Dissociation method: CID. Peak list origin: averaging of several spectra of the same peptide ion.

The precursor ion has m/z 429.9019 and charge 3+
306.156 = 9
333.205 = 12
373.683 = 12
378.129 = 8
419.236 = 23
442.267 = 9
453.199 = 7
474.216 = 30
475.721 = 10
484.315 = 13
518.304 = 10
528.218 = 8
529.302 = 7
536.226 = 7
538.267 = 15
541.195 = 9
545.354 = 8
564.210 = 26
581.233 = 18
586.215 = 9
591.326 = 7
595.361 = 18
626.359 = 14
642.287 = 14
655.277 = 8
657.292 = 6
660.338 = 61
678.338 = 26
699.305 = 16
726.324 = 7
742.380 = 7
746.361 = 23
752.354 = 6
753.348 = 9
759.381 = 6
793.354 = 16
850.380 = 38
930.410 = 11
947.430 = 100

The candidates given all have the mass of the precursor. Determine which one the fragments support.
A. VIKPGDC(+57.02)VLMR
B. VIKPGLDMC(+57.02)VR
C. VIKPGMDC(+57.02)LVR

Option: A; peptide: VIKPGDC(+57.02)VLMR. Looking at matched b and y ions, we get 9 for A, 5 for B and 6 for C.

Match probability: 0.99
Fragment matches:
* 306.156 = y2
* 419.236 = y3
* 474.216 = y8 2+
* 518.304 = y4
* 538.267 = y9 2+
* 642.287 = internal PGDC(+57.02)VL
* 678.338 = y5
* 752.354 = b7-H2O
* 753.348 = b7-NH3
* 793.354 = y6
* 850.380 = y7
* 930.410 = y8-NH3
* 947.430 = y8